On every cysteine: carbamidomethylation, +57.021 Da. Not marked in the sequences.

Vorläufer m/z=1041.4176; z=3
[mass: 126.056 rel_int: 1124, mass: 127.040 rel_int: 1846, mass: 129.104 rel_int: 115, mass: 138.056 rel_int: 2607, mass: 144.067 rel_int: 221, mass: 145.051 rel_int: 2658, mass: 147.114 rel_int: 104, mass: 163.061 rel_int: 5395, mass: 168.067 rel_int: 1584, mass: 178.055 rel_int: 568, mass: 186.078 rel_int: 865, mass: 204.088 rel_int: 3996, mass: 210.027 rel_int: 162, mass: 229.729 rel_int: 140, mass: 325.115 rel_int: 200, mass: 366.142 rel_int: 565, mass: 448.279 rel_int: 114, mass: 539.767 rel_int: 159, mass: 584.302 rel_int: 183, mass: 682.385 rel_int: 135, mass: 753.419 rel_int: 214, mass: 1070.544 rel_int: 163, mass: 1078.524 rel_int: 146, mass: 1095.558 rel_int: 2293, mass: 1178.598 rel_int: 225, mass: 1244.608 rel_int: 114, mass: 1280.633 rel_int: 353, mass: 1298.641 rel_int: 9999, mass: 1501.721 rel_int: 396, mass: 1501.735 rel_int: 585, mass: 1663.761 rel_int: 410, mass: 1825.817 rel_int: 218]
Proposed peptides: unassigned
Precursor neutral mass: 3121.231 Da

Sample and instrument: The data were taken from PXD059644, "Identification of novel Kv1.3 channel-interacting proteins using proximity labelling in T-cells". The material is from Homo sapiens. Experimental condition: strain: Jurkat clone E6-1; material: cells; medium: RPMI-1640 with 10% FBS. The peptides come from proteins digested with trypsin. The peptides were measured on Q Exactive. Peaks come from MaxQuant's processed lists, in which most multiply charged fragments are given as 1+.